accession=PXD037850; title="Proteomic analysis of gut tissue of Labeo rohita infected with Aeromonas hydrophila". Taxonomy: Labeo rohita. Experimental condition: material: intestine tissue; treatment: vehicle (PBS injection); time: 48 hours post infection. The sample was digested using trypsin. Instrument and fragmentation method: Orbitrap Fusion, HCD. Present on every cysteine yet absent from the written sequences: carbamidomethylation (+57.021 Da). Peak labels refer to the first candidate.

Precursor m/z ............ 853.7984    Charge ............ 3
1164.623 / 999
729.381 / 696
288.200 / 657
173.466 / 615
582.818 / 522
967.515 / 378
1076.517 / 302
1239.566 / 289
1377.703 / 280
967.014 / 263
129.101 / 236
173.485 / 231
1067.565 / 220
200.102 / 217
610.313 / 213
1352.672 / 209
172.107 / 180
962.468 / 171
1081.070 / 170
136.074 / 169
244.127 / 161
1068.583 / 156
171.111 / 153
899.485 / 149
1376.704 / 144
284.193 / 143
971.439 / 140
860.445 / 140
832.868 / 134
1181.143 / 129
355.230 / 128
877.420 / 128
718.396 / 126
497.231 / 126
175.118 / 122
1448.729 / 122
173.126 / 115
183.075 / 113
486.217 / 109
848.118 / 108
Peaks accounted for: 175.118: y1+, 288.200: y2+, 729.381: y7+, 899.485: y9+, 1067.565: y11+, 1164.623: y12+, 582.818: y12++, 1376.704: y14+, 967.014: y19++, 200.102: b2+, 183.075: b2-NH3+, 497.231: b5-NH3+, 610.313: b6-NH3+, 172.107: a2+, 848.118: prec-NH3+++, 171.111: internal GI, 244.127: internal DK, 967.515: y19++ M+1
Match: QASLNLTIVDKPDPPAGIPAASDIR (strong)
Modified residues: none
Calculated mass: 2558.3704 Da
Precursor error: +1.2 ppm
Cleavages seen: 9 of 24